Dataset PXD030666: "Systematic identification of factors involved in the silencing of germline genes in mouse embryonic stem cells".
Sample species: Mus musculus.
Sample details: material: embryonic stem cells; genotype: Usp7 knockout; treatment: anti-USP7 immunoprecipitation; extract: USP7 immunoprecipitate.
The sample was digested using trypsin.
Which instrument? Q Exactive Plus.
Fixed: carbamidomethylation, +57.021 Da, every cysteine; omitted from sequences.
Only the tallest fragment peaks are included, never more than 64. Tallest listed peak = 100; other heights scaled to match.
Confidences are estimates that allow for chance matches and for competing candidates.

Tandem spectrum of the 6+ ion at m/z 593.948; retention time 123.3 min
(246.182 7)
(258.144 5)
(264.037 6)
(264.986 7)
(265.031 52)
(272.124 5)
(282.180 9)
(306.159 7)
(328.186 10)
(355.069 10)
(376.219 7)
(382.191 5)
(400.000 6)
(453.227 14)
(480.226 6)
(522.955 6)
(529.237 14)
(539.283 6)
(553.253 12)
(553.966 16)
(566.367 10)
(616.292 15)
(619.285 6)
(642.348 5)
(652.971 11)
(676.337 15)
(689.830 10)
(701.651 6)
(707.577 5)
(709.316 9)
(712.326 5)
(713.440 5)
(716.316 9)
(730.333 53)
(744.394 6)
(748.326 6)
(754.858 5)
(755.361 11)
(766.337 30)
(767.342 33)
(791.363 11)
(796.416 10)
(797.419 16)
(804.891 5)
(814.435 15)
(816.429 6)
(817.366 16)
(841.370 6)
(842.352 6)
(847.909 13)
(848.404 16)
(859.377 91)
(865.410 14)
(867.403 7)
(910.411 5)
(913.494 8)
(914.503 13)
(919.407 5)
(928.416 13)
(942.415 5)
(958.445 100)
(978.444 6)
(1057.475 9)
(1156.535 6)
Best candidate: LSVPTSEWQRGDVFTCSVMHEALHN(deam)HYTQK
Estimated confidence: 0.85
Molecular formula: C155H232N44O49S2 | Monoisotopic mass: 3557.6456 Da | Explained intensity: 16% | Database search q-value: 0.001 | Order not shown by the fragments: L1-F14, H20-L23, T28-K30
Peaks accounted for:
(246.182 7) (unknown)
(258.144 5) (y2-NH3)
(264.037 6) (unknown)
(264.986 7) (unknown)
(265.031 52) (unknown)
(272.124 5) (unknown)
(282.180 9) (b3-H2O)
(306.159 7) (unknown)
(328.186 10) (unknown)
(355.069 10) (unknown)
(376.219 7) (y3)
(382.191 5) (unknown)
(400.000 6) (unknown)
(453.227 14) (unknown)
(480.226 6) (unknown)
(522.955 6) (unknown)
(529.237 14) (unknown)
(539.283 6) (y4)
(553.253 12) (unknown)
(553.966 16) (unknown)
(566.367 10) (unknown)
(616.292 15) (unknown)
(619.285 6) (y15^3)
(642.348 5) (unknown)
(652.971 11) (y16^3)
(676.337 15) (y5)
(689.830 10) (y11^2)
(701.651 6) (unknown)
(707.577 5) (unknown)
(709.316 9) (unknown)
(712.326 5) (unknown)
(713.440 5) (unknown)
(716.316 9) (unknown)
(730.333 53) (unknown)
(744.394 6) (unknown)
(748.326 6) (unknown)
(754.858 5) (unknown)
(755.361 11) (y12^2)
(766.337 30) (unknown)
(767.342 33) (unknown)
(791.363 11) (y6)
(796.416 10) (unknown)
(797.419 16) (unknown)
(804.891 5) (y13^2)
(814.435 15) (unknown)
(816.429 6) (unknown)
(817.366 16) (unknown)
(841.370 6) (unknown)
(842.352 6) (unknown)
(847.909 13) (unknown)
(848.404 16) (y14^2)
(859.377 91) (unknown)
(865.410 14) (unknown)
(867.403 7) (unknown)
(910.411 5) (y7-H2O)
(913.494 8) (unknown)
(914.503 13) (unknown)
(919.407 5) (y15-H2O^2)
(928.416 13) (y7)
(942.415 5) (unknown)
(958.445 100) (unknown)
(978.444 6) (unknown)
(1057.475 9) (unknown)
(1156.535 6) (unknown)